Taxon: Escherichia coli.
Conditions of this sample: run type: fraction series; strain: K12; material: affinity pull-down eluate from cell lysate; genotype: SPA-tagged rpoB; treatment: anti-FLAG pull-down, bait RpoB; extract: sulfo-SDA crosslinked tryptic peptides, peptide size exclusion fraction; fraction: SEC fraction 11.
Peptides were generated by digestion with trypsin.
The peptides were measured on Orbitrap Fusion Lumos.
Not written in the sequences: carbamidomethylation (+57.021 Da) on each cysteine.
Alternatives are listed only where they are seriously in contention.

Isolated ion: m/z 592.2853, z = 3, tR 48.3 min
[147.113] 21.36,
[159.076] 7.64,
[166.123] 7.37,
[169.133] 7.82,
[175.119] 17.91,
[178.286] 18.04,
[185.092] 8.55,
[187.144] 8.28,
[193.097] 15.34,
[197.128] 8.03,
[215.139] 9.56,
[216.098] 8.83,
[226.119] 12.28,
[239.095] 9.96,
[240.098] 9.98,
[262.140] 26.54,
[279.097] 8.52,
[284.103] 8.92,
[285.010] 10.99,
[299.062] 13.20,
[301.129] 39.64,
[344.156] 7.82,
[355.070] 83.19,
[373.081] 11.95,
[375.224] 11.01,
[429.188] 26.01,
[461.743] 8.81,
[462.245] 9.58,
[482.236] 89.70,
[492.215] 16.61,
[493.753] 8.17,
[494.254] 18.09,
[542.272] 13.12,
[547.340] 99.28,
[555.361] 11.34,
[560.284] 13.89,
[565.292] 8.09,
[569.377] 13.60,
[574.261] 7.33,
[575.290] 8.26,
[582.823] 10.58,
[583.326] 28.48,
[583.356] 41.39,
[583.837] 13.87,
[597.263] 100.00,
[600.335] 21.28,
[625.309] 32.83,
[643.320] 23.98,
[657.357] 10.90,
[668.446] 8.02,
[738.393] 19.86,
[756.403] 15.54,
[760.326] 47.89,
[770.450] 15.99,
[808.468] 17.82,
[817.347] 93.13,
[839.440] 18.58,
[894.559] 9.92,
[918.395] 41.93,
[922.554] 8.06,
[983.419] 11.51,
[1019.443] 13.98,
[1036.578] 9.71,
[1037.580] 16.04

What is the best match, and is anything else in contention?
- YHQLTLTTGYDGSYR: near certain

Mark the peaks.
{"int(TG)": 159.076, "y(1)": 175.119, "int(LT-CO)": 187.144, "int(LT-H2O)": 197.128, "int(LT)": 215.139, "int(YD)": 279.097, "b(2)": 301.129, "b(3)": 429.188, "y(4)": 482.236, "b(4)": 542.272, "y(5)": 597.263, "b(5)-H2O": 625.309, "b(5)": 643.320, "b(6)-H2O": 738.393, "b(6)": 756.403, "y(6)": 760.326, "y(7)": 817.347, "b(7)-H2O": 839.440, "y(8)": 918.395, "y(9)": 1019.443}

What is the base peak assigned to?
The signal at m/z 597.263 is annotated y(5): the last 5 residues (DGSYR), charge 1+.